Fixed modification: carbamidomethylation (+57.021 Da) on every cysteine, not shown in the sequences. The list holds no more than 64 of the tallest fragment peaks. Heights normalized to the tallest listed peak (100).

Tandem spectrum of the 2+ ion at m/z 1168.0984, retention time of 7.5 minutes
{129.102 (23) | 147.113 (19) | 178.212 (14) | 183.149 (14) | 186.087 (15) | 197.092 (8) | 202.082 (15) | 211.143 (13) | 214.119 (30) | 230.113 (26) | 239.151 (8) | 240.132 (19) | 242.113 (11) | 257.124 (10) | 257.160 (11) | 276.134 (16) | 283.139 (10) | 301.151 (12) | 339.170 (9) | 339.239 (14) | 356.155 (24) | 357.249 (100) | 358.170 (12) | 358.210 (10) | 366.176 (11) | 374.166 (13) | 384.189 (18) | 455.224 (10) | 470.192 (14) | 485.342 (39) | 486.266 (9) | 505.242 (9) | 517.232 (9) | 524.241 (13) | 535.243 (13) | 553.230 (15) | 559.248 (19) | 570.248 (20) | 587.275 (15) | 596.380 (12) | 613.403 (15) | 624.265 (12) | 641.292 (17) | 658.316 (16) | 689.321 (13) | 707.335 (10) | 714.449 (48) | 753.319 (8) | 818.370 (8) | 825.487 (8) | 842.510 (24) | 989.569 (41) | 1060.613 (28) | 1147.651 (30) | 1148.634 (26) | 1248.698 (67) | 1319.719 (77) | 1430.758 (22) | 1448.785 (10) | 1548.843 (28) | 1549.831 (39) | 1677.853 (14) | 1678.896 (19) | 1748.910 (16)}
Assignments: 357.249 = y3, 1319.719 = y12, 1248.698 = y11, 714.449 = y6, 989.569 = y8, 485.342 = y4, 1147.651 = y10, 214.119 = b2, 1060.613 = y9, 1548.843 = y14, 230.113 = internal-TQ, 842.510 = y7, 129.102 = y1-18, 1430.758 = y13-17, 570.248 = b6-17, 147.113 = y1, 384.189 = b4-18, 641.292 = b7-17, 1748.910 = y16, 658.316 = b7, 276.134 = internal-FQ, 613.403 = y5, 186.087 = internal-AN, 202.082 = internal-NS, 587.275 = b6, 1677.853 = y15, 339.239 = y3-18, 183.149 = internal-PL-28, 374.166 = internal-NSTA, 211.143 = internal-PL, 358.170 = internal-QTQ, 301.151 = b3, 596.380 = y5-17, 257.160 = internal-QK, 455.224 = b5-18, 257.124 = internal-ANA, 283.139 = b3-18, 358.210 = internal-TQK, 486.266 = internal-QTQK, 505.242 = internal-FQTQ, 197.092 = b2-17, 825.487 = y7-17
Best hit: VNSTANAETQATSAFQTQKPLK
How sure: 0.99
Mods: none
Chemical formula: C99H163N29O36
Monoisotopic mass: 2334.1816 Da
Mass error: +0.3 ppm
Matched intensity: 75%
Bonds covered: 16 of 21
Neutral mass: 2334.182 Da

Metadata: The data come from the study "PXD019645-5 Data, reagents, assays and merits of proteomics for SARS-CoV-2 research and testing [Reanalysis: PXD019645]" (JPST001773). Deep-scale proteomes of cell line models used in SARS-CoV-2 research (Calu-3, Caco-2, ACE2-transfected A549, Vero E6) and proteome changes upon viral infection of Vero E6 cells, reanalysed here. The protein sample was treated with trypsin for digestion. Data were collected on Orbitrap Fusion Lumos.